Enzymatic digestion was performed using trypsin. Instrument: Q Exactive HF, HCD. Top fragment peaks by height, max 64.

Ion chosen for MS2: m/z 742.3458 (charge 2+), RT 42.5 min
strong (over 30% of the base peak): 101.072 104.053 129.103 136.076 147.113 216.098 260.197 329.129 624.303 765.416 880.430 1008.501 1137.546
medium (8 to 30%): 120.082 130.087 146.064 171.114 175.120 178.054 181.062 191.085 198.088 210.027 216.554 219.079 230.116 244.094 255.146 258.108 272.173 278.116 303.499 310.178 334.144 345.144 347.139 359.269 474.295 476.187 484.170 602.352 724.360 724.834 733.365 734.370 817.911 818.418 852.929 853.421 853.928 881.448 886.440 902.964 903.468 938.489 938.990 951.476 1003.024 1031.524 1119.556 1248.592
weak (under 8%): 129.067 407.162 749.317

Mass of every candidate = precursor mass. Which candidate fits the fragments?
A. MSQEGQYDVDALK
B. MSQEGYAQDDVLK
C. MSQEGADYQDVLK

C.

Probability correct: 99%
Fragment annotation:
m/z 101.072: imm Q
m/z 104.053: imm M
m/z 129.067: int GA
m/z 129.103: y1-H2O
m/z 130.087: y1-NH3
m/z 136.076: imm Y
m/z 147.113: y1
m/z 191.085: a2
m/z 198.088: int SQ-H2O
m/z 216.098: int SQ
m/z 219.079: b2
m/z 244.094: int QD
m/z 258.108: int QE
m/z 260.197: y2
m/z 329.129: b3-H2O
m/z 345.144: int SQE
m/z 347.139: b3
m/z 359.269: y3
m/z 474.295: y4
m/z 476.187: b4
m/z 602.352: y5
m/z 624.303: y11-H2O++
m/z 765.416: y6
m/z 951.476: y8
m/z 1008.501: y9
m/z 1137.546: y10